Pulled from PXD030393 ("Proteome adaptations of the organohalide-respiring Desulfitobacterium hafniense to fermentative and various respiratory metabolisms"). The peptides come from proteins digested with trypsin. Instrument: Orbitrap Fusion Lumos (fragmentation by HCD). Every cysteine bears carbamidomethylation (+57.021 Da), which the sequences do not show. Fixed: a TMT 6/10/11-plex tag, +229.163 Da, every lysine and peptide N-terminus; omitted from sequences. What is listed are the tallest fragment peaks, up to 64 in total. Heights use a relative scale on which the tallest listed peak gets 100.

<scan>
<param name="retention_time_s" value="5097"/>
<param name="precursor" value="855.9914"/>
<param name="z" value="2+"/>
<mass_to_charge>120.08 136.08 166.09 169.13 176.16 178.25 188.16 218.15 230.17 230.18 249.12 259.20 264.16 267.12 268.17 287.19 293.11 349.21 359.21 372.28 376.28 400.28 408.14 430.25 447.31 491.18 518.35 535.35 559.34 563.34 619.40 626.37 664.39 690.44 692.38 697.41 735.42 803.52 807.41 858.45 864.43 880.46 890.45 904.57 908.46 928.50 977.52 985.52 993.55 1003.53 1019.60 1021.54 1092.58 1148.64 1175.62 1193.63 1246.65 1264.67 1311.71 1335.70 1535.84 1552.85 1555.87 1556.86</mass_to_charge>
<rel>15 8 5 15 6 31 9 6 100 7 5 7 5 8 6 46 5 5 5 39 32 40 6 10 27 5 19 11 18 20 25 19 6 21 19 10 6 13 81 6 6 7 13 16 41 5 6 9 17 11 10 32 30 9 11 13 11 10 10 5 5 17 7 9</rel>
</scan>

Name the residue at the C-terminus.
Lysine, symbol K.

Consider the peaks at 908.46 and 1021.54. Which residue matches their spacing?
The distance between the peaks is 113.08, which fits the residue mass of leucine or isoleucine (L/I), 113.08.

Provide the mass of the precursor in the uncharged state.
1709.968 Da, the result of (m/z minus 1.00728) times 2.

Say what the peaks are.
y_1 +K: 376.28
y_2 +A: 447.31
y_3 +A: 518.35
y_4 +T: 619.40
y_5 +A: 690.44
y_6 +L: 803.52
y_7 +T: 904.57
y_8 +D: 1019.60
y_9 +E: 1148.64
y_10 +Y: 1311.71
b_1 +G: 287.19
b_2 +I: 400.28
b_3 +Y: 563.34
b_4 +E: 692.38
b_5 +D: 807.41
b_6 +T: 908.46
b_7 +L: 1021.54
b_8 +A: 1092.58
b_9 +T: 1193.63
b_10 +A: 1264.67
b_11 +A: 1335.70
b_6-18: 890.45
b_7-18: 1003.53
b_9-18: 1175.62
b_10-18: 1246.65
a_1: 259.20
a_2: 372.28
a_3: 535.35
a_4: 664.39
a_6: 880.46
a_7: 993.55
YE internal: 293.11
YED internal: 408.14
Imm-Y: 136.08
whole tag: 230.17

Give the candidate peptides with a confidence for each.
#1 GIYEDTLATAAK (99%)

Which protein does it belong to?
Rqc2 homolog RqcH (rqcH, B8FSE3), residues 332 to 343.

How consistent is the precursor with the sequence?
Error +4.5 ppm vs. calculated m/z 855.9875.

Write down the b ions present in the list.
b1, b2, b3, b4, b5, b6, b7, b8, b9, b10 and b11.